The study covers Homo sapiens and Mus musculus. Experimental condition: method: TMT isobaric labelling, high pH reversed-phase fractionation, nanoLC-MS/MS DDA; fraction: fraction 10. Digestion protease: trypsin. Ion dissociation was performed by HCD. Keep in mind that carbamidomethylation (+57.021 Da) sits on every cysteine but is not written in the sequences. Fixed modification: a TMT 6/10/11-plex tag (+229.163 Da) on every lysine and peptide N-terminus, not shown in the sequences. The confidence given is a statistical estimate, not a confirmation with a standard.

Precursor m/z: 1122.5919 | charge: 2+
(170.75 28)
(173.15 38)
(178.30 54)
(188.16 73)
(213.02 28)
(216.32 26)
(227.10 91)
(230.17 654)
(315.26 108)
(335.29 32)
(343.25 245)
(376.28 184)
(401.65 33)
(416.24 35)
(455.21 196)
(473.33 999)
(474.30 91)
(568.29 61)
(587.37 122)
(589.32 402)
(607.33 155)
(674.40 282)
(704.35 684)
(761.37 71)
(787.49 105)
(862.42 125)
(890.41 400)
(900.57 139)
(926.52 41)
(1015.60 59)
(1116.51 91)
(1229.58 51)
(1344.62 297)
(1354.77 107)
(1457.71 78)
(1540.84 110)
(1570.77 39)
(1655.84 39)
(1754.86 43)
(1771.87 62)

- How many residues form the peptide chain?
  16 residues in total.

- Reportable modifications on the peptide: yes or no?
  Yes, it bears deamidation on N4.

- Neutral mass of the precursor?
  With 1.00728 as the proton mass, (m/z − 1.00728) × 2 = 2243.169 Da.

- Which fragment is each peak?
  376.28: y1+ +K | 473.33: y2+ +P | 587.37: y3+ +N | 674.40: y4+ +S | 787.49: y5+ +I | 900.57: y6+ +I | 1015.60: y7+ +D | 1354.77: y10+ +PEL | 1540.84: y12+ +GE | 343.25: b1+ +L | 474.30: b2+ +M | 589.32: b3+ +D | 704.35: b4+ +N(deam) | 761.37: b5+ +G | 890.41: b6+ +E | 1116.51: b8+ +PE | 1229.58: b9+ +L | 1344.62: b10+ +D | 1457.71: b11+ +I | 1570.77: b12+ +I | 1771.87: b14+ +SN | 1754.86: b14-NH3+ | 315.26: a1+ | 862.42: a6+ | 227.10: EP internal | 455.21: PELD internal | 568.29: PELDI internal | 230.17: tag ion

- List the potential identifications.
  LMDN(deam)GEPELDIISNPK
Assignment confidence: firm

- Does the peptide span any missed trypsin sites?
  It has none.

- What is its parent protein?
  ATPase MORC2A (Morc2a, Q69ZX6, Mus musculus), residues 206 to 221.